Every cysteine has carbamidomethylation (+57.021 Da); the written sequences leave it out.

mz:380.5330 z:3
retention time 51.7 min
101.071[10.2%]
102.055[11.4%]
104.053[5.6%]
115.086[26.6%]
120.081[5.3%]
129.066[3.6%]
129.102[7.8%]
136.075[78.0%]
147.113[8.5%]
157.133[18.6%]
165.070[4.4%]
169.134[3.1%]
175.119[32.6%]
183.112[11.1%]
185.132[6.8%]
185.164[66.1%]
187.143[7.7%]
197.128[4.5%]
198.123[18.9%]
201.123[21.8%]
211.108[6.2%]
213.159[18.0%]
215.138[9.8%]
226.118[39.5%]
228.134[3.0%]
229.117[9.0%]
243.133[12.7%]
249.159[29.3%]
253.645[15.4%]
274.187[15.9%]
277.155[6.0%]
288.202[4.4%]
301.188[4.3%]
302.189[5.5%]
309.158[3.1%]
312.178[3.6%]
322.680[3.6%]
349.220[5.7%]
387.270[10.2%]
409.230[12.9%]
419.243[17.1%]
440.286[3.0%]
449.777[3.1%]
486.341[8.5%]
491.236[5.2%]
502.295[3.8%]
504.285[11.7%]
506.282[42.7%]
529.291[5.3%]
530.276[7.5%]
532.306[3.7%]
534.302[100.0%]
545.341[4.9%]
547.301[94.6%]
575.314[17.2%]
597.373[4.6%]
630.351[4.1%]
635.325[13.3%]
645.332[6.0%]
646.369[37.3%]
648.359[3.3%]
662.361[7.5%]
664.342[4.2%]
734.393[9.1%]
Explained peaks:
mz,ion
102.055,Imm-E
136.075,Imm-Y
175.119,y1
249.159,a2
253.645,y4(2+)
277.155,b2
309.158,y5-H2O(2+)
312.178,y2
409.230,y3
506.282,y4
635.325,y5
734.393,y6
Candidate: YLEVEPPHR
Conf.: probable
Not ruled out: none
PTMs: none
Formula: C52H78N14O15
Calculated mass: 1138.5771 Da
Mass error: +0.1 ppm
Share of listed intensity explained: 26%
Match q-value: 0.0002
Neutral mass: 1138.577 Da
Stretches of unproven order: Y1-L2

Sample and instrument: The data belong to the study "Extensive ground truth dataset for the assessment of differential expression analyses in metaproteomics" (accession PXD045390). Protease: trypsin. Recorded with HCD fragmentation (instrument: Orbitrap Exploris 480).